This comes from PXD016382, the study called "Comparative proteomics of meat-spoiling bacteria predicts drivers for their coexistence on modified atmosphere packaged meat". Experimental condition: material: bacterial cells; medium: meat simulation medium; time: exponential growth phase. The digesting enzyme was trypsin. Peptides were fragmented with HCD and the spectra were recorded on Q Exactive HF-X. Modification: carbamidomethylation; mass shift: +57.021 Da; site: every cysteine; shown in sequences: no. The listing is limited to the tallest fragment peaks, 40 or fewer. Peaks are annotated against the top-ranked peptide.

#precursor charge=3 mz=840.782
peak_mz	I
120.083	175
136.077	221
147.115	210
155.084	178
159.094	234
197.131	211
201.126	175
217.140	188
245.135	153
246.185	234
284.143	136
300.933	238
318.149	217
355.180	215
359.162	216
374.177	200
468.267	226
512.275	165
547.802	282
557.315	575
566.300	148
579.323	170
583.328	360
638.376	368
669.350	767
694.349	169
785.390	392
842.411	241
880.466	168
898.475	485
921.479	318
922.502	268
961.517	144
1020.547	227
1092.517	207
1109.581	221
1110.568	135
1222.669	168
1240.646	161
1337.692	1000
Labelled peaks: 120.083 = immonium F; 136.077 = immonium Y; 147.115 = y1; 155.084 = internal PG; 201.126 = internal IS; 246.185 = y2; 318.149 = internal PGY; 566.300 = b6-NH3; 579.323 = y5; 583.328 = b6; 669.350 = y12++; 694.349 = y6; 785.390 = b8; 880.466 = b9-H2O; 898.475 = b9; 921.479 = y8; 1020.547 = y9; 1109.581 = y21-H2O++; 1240.646 = y11; 1337.692 = y12
Possible peptides:
1. QGVQGISDLITAPGYVNLDFADVK - very likely
PTMs: none | Molecular formula: C113H178N28O37 | Calculated mass: 2519.2908 Da | Backbone bonds with an ion: 11 of 23 | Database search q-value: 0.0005